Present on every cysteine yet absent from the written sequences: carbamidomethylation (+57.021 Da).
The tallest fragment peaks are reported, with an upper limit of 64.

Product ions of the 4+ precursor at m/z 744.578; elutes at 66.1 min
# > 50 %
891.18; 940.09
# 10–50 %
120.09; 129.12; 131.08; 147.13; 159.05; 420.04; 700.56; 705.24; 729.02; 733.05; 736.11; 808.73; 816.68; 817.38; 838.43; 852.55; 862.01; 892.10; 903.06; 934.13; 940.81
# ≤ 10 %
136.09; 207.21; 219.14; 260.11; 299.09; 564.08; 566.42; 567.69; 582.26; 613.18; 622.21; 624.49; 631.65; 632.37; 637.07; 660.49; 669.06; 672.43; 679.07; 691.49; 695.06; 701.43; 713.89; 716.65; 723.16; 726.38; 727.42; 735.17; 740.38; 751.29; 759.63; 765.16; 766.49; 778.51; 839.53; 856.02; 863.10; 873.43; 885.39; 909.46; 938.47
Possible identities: {"SAFSCFHHSTEEVKGSDCASEYQALK": "very strong"}
Modified residues: only the fixed ones | Formula: C126H187N35O45S2 | Calculated mass: 2974.2862 Da | Backbone bonds with an ion: 11 of 25 | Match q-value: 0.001 | From protein: Expressed sequence AU015836 (AU015836, B1ASY6) | Protein positions: 70-95 | Organism: Mus musculus | Precursor neutral mass: 2974.283 Da | Stretches of unproven order: S1-A2, F6-E12, K14-C18, S20-E21, Y22-A24
Fragment ions:
m/z 120.09: immonium F
m/z 129.12: y1-18
m/z 131.08: a2
m/z 136.09: immonium Y
m/z 147.13: y1
m/z 159.05: b2
m/z 260.11: y2
m/z 622.21: y5
m/z 729.02: y13(2+)
m/z 778.51: y14(2+)
m/z 808.73: y21(3+)
m/z 838.43: y7
m/z 839.53: y7 iso1
m/z 862.01: y22(3+)
m/z 891.18: y23(3+)
m/z 909.46: y8
m/z 940.09: y24(3+)

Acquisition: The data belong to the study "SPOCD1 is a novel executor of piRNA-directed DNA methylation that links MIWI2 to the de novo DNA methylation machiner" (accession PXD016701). The sample derives from Mus musculus. The study asks how the piRNA-guided protein MIWI2 directs de novo DNA methylation of young transposable elements in male foetal germ cells. Anti-HA affinity purifications from foetal testes of mice carrying HA-tagged SPOCD1 were compared with the same purification from wild-type testes to find SPOCD1-associated proteins, with lysates treated with benzonase. Proteins were digested with trypsin. Data were collected with HCD fragmentation on Orbitrap Fusion Lumos. Fragment masses are of low resolution, good to about 0.5 m/z.